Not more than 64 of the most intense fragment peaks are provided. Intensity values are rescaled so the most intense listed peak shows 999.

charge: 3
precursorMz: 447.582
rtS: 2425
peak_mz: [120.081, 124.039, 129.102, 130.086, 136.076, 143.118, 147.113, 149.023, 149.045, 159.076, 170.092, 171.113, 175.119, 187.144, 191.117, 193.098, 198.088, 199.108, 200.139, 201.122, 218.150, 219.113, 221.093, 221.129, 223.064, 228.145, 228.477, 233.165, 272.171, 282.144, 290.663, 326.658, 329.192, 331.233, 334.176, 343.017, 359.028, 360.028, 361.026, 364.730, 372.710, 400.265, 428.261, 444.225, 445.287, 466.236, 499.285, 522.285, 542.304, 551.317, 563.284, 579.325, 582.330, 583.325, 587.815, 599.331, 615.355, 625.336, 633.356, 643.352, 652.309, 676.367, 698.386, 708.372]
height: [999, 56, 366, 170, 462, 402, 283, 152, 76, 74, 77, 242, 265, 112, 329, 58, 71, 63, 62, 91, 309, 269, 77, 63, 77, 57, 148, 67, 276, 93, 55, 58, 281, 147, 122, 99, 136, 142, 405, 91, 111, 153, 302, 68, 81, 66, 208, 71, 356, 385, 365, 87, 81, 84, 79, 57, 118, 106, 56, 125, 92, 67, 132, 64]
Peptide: RATVNTFGYIAK - high
Modified residues: none | Share of listed intensity explained: 47% | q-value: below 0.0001 | Neutral mass: 1339.724 Da
Fragment annotation:
m/z 147.113: y1
m/z 218.150: y2
m/z 331.233: y3
m/z 551.317: y5
m/z 698.386: y6
m/z 228.145: b2
m/z 329.192: b3
m/z 428.261: b4
m/z 542.304: b5
m/z 643.352: b6
m/z 129.102: y1-H2O
m/z 130.086: y1-NH3
m/z 200.139: y2-H2O
m/z 201.122: y2-NH3
m/z 625.336: b6-H2O
m/z 400.265: a4
m/z 615.355: a6
m/z 334.176: int(GYI)
m/z 120.081: imm. F
m/z 136.076: imm. Y

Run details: The sample was taken from Homo sapiens. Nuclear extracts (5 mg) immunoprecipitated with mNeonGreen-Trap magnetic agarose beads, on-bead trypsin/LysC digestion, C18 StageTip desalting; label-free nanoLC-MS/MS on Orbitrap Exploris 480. Sample details: strain: HEK-293T; material: nuclear extract; extract: mNeonGreen-Trap immunoprecipitation. The peptides come from proteins digested with trypsin. Spectra were recorded on Orbitrap Exploris 480 using HCD fragmentation.